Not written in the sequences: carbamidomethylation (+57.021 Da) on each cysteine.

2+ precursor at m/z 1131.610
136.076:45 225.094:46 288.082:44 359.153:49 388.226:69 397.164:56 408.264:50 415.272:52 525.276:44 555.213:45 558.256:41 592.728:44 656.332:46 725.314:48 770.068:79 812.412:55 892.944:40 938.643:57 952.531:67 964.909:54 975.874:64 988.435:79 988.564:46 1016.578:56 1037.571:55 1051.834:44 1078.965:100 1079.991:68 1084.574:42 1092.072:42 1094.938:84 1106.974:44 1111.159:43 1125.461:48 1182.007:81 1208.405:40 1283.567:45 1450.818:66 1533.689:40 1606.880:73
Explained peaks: 1606.880 y18; 388.226 y4; 952.531 y21^2; 1450.818 y16; 1016.578 y23^2; 812.412 b9; 1037.571 y11; 359.153 b4; 656.332 b7; 525.276 y5
Hits:
#1 TEGAPTVGVGGVSLGGITALHVGGR 0.90
Mods: none
Formula: C97H164N30O32
Monoisotopic mass: 2261.2128 Da
Matched intensity: 26%
Bonds covered: 7 of 24

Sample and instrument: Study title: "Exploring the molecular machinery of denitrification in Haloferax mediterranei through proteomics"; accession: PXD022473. Taxon: Haloferax mediterranei ATCC 33500. Sample details: strain: R-4 (ATCC 33500); material: membrane fraction (detergent micelles); genotype: wild type; treatment: anaerobic with 50 mM nitrate (denitrifying); time: 6 days anaerobic incubation; medium: 20% salt water with 0.5% yeast extract; extract: Triton X-100 solubilised membrane proteins; method: reversed-phase peptide LC, positive ESI QTOF, Auto MS/MS. The digest was prepared with trypsin. The technique used to fragment the peptides was CID.